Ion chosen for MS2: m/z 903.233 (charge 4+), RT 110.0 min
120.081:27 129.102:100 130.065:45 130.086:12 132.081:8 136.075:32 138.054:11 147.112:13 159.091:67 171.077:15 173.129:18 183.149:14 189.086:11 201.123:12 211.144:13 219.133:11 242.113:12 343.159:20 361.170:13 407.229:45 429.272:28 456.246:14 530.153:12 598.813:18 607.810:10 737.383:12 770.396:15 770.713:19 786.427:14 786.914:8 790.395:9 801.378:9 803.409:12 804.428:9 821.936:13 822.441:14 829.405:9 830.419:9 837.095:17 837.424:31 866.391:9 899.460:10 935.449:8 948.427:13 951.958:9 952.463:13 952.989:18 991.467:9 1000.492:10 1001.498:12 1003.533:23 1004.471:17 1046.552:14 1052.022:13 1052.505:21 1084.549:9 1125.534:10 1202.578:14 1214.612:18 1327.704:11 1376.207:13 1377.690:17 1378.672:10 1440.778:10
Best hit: STATISGLKPGVDYTITVYAVTGRGDSPASSKPISI (90%)
Calculated monoisotopic mass: 3608.8938 Da; Share of listed intensity explained: 27%; Cleavages seen: 10 of 35; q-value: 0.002; Observed mass: 3608.903 Da; Cleavage: one end was not made by the enzyme; Stretches of unproven order: S1-T2, A3-T4, I5-K9, G11-I16, V18-Y19, V21-K32, P33-I34, S35-I36
Ion assignments:
* 136.075 = imm Y
* 429.272 = y4
* 1003.533 = y20++
* 343.159 = b4-H2O
* 952.989 = y19++
* 171.077 = b2-H2O
* 822.441 = y17++ iso1
* 456.246 = b5-H2O
* 786.427 = y16++
* 361.170 = b4
* 1376.207 = y27++
* 821.936 = y17++
* 242.113 = b3-H2O
* 737.383 = b15-H2O++
* 201.123 = y2-H2O
* 219.133 = y2
* 189.086 = b2
* 1327.704 = y26++
* 1084.549 = y11-NH3

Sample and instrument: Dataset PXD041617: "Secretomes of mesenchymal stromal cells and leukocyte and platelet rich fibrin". The sample analysed here came from Homo sapiens. The study compares the secreted proteome of human bone marrow mesenchymal stromal cells with that of leukocyte- and platelet-rich fibrin, an established growth-factor therapy, in the context of wound healing and regeneration. Conditioned media from three donors per group were analysed by label-free quantitative proteomics, with an additional pooled sample per group. The sample: material: L-PRF conditioned medium; extract: conditioned medium, 3 kDa ultrafiltration. Digestion was done with trypsin. Tandem mass spectra were obtained on LTQ Orbitrap Elite by means of HCD fragmentation.